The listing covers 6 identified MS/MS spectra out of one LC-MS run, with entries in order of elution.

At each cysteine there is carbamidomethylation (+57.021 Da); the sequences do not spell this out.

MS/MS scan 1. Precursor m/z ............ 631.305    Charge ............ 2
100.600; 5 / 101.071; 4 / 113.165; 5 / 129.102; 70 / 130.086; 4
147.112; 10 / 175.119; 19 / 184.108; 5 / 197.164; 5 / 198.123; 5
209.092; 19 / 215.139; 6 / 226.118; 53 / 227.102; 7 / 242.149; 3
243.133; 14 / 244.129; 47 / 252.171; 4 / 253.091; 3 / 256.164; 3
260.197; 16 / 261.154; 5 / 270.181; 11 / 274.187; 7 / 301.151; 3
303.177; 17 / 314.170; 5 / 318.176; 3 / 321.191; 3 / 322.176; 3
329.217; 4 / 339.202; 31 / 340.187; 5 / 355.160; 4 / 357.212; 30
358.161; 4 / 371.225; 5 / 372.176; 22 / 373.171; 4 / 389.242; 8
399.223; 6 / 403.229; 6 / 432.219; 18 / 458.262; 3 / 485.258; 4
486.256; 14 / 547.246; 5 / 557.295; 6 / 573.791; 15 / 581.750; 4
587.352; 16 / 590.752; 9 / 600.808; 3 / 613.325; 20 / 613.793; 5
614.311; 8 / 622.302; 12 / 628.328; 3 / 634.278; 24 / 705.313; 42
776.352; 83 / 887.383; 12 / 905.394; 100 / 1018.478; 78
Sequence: DKLEAASDEQR
Match confidence: almost certain
Runners-up: none found
Species: Marchantia polymorpha | Observed mass: 1260.595 Da
Interpreted peaks: {"y8": 905.394, "y7": 776.352, "y9": 1018.478, "b2-H2O": 226.118, "b2": 244.129, "y6": 705.313, "b3-H2O": 339.202, "b3": 357.212, "y5": 634.278, "y1": 175.119, "y3": 432.219, "y2": 303.177, "y10 2+": 573.791, "int LE": 243.133, "b4": 486.256, "p-H2O 2+": 622.302, "y8-H2O": 887.383, "b2-NH3": 227.102, "b5": 557.295, "int LE-CO": 215.139, "y4": 547.246, "int KLE": 371.225, "int LEA": 314.170, "b3-NH3": 340.187, "a3": 329.217, "imm. Q": 101.071, "b6": 628.328, "a4": 458.262}

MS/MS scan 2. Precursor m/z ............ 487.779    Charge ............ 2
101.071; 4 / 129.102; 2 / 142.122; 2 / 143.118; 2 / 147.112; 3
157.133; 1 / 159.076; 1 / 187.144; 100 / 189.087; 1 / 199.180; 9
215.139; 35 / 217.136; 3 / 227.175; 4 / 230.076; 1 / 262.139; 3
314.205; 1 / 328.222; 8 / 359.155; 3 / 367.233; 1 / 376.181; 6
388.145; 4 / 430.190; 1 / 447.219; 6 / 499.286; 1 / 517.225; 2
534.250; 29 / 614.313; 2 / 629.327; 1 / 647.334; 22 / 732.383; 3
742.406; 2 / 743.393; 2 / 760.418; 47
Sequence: TILISANDK
Match confidence: almost certain
Runners-up: none found
Species: Marchantia polymorpha | Observed mass: 973.543 Da
Interpreted peaks: {"a2": 187.144, "y7": 760.418, "b2": 215.139, "y5": 534.250, "y6": 647.334, "int IL-CO": 199.180, "b3": 328.222, "y3": 376.181, "y4": 447.219, "int IL": 227.175, "int SAND": 388.145, "y1": 147.112, "y2": 262.139, "y3-NH3": 359.155, "y5-NH3": 517.225, "y7-H2O": 742.406, "y1-H2O": 129.102, "y7-NH3": 743.393, "int SA": 159.076, "y4-NH3": 430.190, "int ND": 230.076, "y6-H2O": 629.327, "int LIS": 314.205}

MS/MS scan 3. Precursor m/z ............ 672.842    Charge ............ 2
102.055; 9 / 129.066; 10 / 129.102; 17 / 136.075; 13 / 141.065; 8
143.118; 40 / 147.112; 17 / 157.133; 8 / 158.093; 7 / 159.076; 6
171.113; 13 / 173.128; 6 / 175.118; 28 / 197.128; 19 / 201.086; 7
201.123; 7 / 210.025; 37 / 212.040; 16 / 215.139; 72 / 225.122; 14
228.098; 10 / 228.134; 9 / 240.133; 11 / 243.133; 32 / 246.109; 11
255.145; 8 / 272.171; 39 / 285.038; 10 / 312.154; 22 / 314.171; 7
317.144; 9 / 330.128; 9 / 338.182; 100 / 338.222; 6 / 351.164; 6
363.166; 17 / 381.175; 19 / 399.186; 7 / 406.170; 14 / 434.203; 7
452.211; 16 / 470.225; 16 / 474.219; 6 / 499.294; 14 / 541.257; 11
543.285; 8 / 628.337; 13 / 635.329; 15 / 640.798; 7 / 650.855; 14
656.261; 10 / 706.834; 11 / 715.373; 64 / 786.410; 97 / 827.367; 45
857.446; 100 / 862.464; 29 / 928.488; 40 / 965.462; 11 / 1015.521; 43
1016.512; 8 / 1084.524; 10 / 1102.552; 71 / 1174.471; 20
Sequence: ELSSAAASENLPR
Match confidence: almost certain
Runners-up: none found
Species: Marchantia polymorpha | Observed mass: 1343.669 Da
Interpreted peaks: {"y8": 857.446, "y7": 786.410, "a2": 215.139, "y11": 1102.552, "y6": 715.373, "y10": 1015.521, "y9": 928.488, "y2": 272.171, "b2": 243.133, "y1": 175.118, "b3-H2O": 312.154, "b5-H2O": 470.225, "b2-H2O": 225.122, "y4": 499.294, "y5": 628.337, "b6-H2O": 541.257, "int SSA": 246.109, "int SSA-H2O": 228.098, "y11-H2O": 1084.524, "int SSAA": 317.144, "a1": 102.055, "int NL": 228.134, "y2-NH3": 255.145, "int SA-H2O": 141.065, "int LS": 201.123, "b4-H2O": 399.186, "y1-NH3": 158.093, "int SA": 159.076, "int LS-CO": 173.128}

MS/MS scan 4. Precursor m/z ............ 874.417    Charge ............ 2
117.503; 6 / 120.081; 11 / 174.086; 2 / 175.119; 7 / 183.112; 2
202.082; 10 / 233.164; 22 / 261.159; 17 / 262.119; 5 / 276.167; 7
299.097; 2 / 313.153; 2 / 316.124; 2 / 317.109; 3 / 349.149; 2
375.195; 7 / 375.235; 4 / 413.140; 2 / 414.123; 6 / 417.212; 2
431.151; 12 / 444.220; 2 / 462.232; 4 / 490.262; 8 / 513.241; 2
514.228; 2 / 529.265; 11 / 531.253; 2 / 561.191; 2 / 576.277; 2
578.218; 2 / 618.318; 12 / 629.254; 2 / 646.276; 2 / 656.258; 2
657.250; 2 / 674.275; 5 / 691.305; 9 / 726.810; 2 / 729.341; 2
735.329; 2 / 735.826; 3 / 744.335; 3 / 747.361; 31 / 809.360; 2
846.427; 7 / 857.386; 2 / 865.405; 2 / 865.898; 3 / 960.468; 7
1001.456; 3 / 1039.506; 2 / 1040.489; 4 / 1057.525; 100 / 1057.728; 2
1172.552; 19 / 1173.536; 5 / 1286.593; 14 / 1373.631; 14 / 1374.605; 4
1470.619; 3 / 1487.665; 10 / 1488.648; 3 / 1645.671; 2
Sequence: LFNSNDPNVEQDVTR
Match confidence: almost certain
Runners-up: none found
Species: Marchantia polymorpha | Observed mass: 1746.819 Da
Interpreted peaks: {"y9": 1057.525, "y6": 747.361, "a2": 233.164, "y10": 1172.552, "b2": 261.159, "y12": 1373.631, "y11": 1286.593, "int NSND": 431.151, "y5": 618.318, "y9 2+": 529.265, "imm. F": 120.081, "y13": 1487.665, "int NS": 202.082, "b6": 691.305, "y4": 490.262, "y7": 846.427, "y2": 276.167, "y1": 175.119, "y8": 960.468, "int FN": 262.119, "b6-NH3": 674.275, "y3": 375.235, "b4": 462.232, "y9-NH3": 1040.489, "p-NH3 2+": 865.898, "y13-NH3 2+": 735.826, "y13 2+": 744.335, "int SND": 317.109, "b9": 1001.456, "int NSN": 316.124, "p-H2O 2+": 865.405, "y6-H2O": 729.341, "y13-H2O 2+": 735.329, "b4-H2O": 444.220, "y9-H2O": 1039.506, "b5": 576.277, "int NS-CO": 174.086, "int FNS": 349.149, "int SND-H2O": 299.097, "y14-NH3 2+": 809.360}

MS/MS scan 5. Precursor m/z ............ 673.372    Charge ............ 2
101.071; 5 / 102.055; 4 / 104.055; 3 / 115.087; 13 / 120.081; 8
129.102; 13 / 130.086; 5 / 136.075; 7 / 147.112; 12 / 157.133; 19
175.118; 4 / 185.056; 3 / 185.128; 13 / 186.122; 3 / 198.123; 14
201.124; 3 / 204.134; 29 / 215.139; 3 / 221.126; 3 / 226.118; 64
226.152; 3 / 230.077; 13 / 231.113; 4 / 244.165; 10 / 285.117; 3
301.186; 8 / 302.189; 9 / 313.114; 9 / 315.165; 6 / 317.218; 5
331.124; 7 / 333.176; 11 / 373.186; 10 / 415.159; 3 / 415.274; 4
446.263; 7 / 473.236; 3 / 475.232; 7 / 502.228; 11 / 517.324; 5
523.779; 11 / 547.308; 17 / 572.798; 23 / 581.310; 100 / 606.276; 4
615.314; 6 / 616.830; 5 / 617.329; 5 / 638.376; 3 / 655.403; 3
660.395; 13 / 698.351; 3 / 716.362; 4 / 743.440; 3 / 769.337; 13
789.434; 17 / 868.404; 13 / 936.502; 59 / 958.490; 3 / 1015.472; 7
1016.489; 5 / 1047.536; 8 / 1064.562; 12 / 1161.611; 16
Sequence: IAPQFEITLEGK
Match confidence: almost certain
Runners-up: none found
Observed mass: 1344.729 Da
Interpreted peaks: {"y10 2+": 581.310, "int PQ": 226.118, "y8": 936.502, "y2": 204.134, "y10-NH3 2+": 572.798, "a2": 157.133, "y7": 789.434, "y5": 547.308, "y10": 1161.611, "int PQ-CO": 198.123, "b2": 185.128, "y6": 660.395, "y1-H2O": 129.102, "y9": 1064.562, "y1": 147.112, "int PQFE": 502.228, "y9-H2O 2+": 523.779, "y3": 333.176, "int PQF": 373.186, "imm. F": 120.081, "y9-NH3": 1047.536, "y4": 446.263, "int PQFEI": 615.314, "y3-H2O": 315.165, "y1-NH3": 130.086, "y11 2+ M+1": 617.329, "y11 2+": 616.830, "imm. Q": 101.071, "int PQFEIT": 716.362, "imm. E": 102.055, "int IT": 215.139, "y2-H2O": 186.122}

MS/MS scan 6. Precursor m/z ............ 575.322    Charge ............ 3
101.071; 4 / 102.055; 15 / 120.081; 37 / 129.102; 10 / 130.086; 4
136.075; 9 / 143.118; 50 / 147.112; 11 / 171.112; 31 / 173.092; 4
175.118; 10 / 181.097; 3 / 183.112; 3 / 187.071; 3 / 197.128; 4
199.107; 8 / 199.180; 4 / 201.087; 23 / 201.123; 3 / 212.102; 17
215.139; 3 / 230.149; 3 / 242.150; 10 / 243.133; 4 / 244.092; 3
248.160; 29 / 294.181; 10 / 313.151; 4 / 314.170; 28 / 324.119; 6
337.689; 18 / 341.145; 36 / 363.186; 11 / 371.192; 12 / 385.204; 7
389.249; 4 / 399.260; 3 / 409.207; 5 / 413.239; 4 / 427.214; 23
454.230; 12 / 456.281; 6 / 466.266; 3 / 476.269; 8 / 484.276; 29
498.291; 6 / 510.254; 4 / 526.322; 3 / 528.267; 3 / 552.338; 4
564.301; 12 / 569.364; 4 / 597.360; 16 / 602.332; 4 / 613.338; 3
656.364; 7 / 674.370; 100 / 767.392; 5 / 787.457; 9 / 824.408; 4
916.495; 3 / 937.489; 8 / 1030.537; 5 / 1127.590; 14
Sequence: AVAELIPNELPTIDTK
Match confidence: almost certain
Runners-up: none found
Species: Marchantia polymorpha | Observed mass: 1722.944 Da
Interpreted peaks: {"y6": 674.370, "a2": 143.118, "int PNE": 341.145, "b2": 171.112, "y2": 248.160, "b5": 484.276, "int AEL": 314.170, "int AE": 201.087, "y6 2+": 337.689, "int PN": 212.102, "b6": 597.360, "imm. E": 102.055, "y10": 1127.590, "int IPNE": 454.230, "b4": 371.192, "y10 2+": 564.301, "y3": 363.186, "y1": 147.112, "y1-H2O": 129.102, "b3": 242.150, "y7": 787.457, "int PT": 199.107, "b9": 937.489, "y4": 476.269, "y6-H2O": 656.364, "a5": 456.281, "y9": 1030.537, "a6": 569.364, "y3-H2O 2+": 173.092, "y1-NH3": 130.086, "int VAEL": 413.239, "int EL": 243.133, "int TI-H2O": 197.128, "int PTIDT": 528.267, "int PT-H2O": 181.097, "y8": 916.495, "int TI": 215.139, "b5-H2O": 466.266, "y2-H2O": 230.149, "int NE": 244.092}

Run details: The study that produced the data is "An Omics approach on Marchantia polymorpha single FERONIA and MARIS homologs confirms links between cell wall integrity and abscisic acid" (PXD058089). The specimen is from Marchantia polymorpha. Conditions of this sample: run type: fraction series; material: thallus with rhizoids; pooled conditions: Tak-1, Tak-2, Mpfer-1, Mpmri-1; extract: strong cation exchange fractionation; fraction: SCX fraction 5. The enzyme used for digestion was trypsin. Peptides were fragmented with HCD and the spectra were recorded on Q Exactive Plus.